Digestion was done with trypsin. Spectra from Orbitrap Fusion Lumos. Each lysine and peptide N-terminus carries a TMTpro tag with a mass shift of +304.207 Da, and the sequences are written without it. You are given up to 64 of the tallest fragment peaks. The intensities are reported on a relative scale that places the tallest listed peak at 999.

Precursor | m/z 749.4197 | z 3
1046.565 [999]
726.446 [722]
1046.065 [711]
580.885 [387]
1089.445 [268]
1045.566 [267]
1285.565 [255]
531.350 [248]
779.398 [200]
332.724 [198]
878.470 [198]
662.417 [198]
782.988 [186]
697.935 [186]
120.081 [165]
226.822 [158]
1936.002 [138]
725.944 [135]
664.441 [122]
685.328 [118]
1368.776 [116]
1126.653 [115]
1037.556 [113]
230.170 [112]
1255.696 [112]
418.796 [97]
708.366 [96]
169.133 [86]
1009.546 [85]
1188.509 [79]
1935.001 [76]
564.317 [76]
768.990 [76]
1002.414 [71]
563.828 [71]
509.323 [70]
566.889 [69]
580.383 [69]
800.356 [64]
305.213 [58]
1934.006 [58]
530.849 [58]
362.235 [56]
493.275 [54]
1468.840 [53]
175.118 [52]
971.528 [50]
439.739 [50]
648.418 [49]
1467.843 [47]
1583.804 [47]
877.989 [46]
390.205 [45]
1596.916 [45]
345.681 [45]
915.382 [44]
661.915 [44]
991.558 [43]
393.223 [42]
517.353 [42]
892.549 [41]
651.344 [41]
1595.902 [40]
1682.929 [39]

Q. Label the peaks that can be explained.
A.
779.40	b6
332.72	y3^2+
878.47	b7
120.08	imm(F)
664.44	y3
1368.78	y9
1126.65	y7
1255.70	y8
708.37	b5
564.32	b3
563.83	y7^2+
305.21	intact tag
362.24	b1
493.28	b2
1468.84	y10 iso1
175.12	y1
1467.84	y10
1596.92	y12 iso1
991.56	b8
892.55	y5
651.34	b4
1595.90	y12
1682.93	y13

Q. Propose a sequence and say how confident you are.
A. GMASGAVIESFLDKGR (0.99)

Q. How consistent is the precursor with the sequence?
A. Against the calculated m/z of 749.4201, the error is -0.6 ppm.

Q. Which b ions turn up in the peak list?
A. b1, b2, b3, b4, b5, b6, b7 and b8.

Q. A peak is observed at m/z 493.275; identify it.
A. At m/z 493.275 the ion is b2, which denotes the first 2 residues (GM), charge 1+.

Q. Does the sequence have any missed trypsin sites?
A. 1, located after K14.